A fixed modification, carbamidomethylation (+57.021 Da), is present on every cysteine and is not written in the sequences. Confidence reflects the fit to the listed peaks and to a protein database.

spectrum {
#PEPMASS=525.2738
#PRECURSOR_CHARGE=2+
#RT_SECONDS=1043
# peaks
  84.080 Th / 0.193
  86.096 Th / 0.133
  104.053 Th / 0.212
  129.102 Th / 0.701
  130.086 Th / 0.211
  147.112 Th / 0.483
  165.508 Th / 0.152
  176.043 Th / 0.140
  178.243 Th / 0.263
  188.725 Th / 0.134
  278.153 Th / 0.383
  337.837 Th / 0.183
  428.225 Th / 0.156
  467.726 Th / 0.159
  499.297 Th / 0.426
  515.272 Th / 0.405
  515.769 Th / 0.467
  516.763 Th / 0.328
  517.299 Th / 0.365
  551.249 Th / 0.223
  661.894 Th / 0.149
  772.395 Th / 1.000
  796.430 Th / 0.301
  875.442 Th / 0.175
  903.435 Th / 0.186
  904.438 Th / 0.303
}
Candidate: KRVDSGEMK (90%)
Modified residues: none; Molecular formula: C42H76N14O15S; Monoisotopic mass: 1048.5335 Da; Precursor error: -0.5 ppm; Backbone bonds with an ion: 3 of 8; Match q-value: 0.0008; Residues whose order the peaks leave open: K1-D4, S5-E7
Fragment annotation:
ion	m/z
Imm-K-NH3	84.080
Imm-M	104.053
y1-H2O+	129.102
y1-NH3+	130.086
y1+	147.112
y2+	278.153
b4+	499.297
p-NH3++	516.763
y5+	551.249
b7+	772.395
a8+	875.442
b8+	903.435

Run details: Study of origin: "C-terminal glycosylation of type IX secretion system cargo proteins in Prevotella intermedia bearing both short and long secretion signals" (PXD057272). The sample was sourced from Prevotella intermedia ATCC 25611 = DSM 20706. Sample details: strain: ATCC 25611; medium: brain-heart infusion and tryptic soy broth with hemin, vitamin K and cysteine; time: 24 h growth. Protease: trypsin. These spectra were measured on Orbitrap Fusion Lumos.